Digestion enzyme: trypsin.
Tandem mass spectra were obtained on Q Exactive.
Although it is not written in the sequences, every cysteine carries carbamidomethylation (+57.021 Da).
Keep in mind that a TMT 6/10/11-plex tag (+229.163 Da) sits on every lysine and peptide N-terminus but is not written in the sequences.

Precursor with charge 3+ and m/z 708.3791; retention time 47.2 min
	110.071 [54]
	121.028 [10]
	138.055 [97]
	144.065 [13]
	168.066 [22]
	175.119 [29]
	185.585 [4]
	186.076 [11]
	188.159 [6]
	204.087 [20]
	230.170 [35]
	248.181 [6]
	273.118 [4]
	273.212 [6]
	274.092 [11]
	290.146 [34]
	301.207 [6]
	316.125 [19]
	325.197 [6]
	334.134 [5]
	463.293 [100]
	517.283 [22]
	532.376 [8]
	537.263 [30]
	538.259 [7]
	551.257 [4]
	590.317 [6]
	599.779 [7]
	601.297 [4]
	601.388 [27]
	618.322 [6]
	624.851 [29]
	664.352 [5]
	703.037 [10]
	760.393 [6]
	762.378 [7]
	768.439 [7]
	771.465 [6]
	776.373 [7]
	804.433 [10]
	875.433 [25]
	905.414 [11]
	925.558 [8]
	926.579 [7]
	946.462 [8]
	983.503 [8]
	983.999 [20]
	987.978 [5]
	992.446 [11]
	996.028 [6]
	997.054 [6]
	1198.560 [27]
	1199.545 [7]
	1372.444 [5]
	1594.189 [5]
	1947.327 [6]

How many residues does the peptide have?
17 amino acid residues.

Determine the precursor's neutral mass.
The m/z less the proton mass (1.00728), all multiplied by 3, is 2122.115 Da.

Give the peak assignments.
601.388  y4
463.293  y7^2
624.851  y10^2
301.207  b1
517.283  b3
618.322  b4
760.393  b6
875.433  b7
946.462  b8
1198.560  b10
599.779  b10^2
273.212  a1
325.197  int. PAR
110.071  imm H
230.170  cleaved tag

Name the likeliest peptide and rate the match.
ATDTAADAHDPARPGAK, confident

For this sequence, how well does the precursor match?
Referenced to the computed m/z of 708.3797, the error is -0.8 ppm.